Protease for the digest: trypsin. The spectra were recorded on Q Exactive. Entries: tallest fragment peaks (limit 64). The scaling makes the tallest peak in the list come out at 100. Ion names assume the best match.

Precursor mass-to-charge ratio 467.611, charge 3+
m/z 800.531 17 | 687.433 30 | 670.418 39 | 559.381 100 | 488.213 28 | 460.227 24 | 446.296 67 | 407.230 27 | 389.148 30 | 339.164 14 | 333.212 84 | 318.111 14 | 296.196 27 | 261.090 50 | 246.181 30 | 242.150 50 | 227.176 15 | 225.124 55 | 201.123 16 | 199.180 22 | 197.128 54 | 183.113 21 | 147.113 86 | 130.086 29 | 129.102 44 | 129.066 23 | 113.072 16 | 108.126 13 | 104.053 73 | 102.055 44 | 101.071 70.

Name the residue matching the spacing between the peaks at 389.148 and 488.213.
Peak-to-peak difference 99.065; matches valine (V), residue mass 99.068.

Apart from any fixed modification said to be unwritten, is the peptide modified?
No, there is none to report.

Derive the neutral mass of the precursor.
Neutral mass: 1399.811 Da; formula: (m/z − 1.00728) × 3.

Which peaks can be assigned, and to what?
101.071,a2
102.055,immonium E
104.053,immonium M
129.066,b2
129.102,y1-H2O
130.086,y1-NH3
147.113,y1
183.113,LS-H2O internal
199.180,LL-CO internal
201.123,LS internal
227.176,LL internal
242.150,LQ internal
246.181,y2
261.090,ME internal
318.111,GME internal
333.212,y3
389.148,b4
446.296,y4
488.213,b5
559.381,y5
670.418,y6-NH3
687.433,y6
800.531,y7

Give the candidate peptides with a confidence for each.
AGMEVLLQILSVK, 0.99

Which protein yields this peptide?
tRNA 5-hydroxyuridine methyltransferase (trmR, O32036), residues 41 to 53.

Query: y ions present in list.
y1, y2, y3, y4, y5, y6 and y7.

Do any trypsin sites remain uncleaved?
Count: 0.